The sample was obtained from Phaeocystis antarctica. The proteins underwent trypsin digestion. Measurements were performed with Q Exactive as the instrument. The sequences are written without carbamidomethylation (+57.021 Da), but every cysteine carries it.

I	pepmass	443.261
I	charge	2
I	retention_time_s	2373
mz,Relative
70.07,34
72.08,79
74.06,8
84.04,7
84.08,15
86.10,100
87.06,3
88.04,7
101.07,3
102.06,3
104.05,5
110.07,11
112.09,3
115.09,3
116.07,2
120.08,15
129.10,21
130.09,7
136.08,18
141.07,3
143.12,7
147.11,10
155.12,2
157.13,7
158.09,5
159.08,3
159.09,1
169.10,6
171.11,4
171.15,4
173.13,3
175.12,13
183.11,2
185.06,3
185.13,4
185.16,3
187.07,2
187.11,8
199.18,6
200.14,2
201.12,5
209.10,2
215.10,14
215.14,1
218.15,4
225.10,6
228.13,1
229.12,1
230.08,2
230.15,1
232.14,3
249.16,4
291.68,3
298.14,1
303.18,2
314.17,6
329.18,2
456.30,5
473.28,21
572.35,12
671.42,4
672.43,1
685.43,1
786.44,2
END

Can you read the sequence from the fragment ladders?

Neutral precursor mass: 884.507 Da, from m/z 443.261 at charge 2+.

y series | from C-terminus | start H2O + H+ (19.018):
y1 175.12: +156.10 = R
y2 232.14: +57.02 = G
y3 303.18: +71.04 = A
y5 473.28: +170.10 = possibly A + V, or G + L/I
y6 572.35: +99.07 = V
y7 671.42: +99.07 = V
y8 786.44: +115.02 = D
From the last y ion to the whole peptide (MH+): 99.07 = V

b-ion series, N-terminus onward, starting at 1.007 (a proton):
b2 215.10: +214.09 = possibly D + V
b3 314.17: +99.07 = V

The steps fix VDVV<170.10>AGR, where a mass stands for residues that they leave open.

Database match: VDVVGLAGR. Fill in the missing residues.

- GL: calculated 170.106, observed 170.10
Its calculated mass is 884.508 Da, and the precursor gives 884.507.

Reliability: 99%
Fragment ions: 72.08 (imm. V), 86.10 (imm. L/I), 88.04 (imm. D), 112.09 (imm. R-NH3), 143.12 (int. GL-CO), 157.13 (int. LA-CO), 158.09 (y1-NH3), 171.11 (int. GL), 175.12 (y1), 185.13 (int. LA), 187.11 (a2), 215.10 (b2), 232.14 (y2), 303.18 (y3), 314.17 (b3), 473.28 (y5), 572.35 (y6), 671.42 (y7), 786.44 (y8)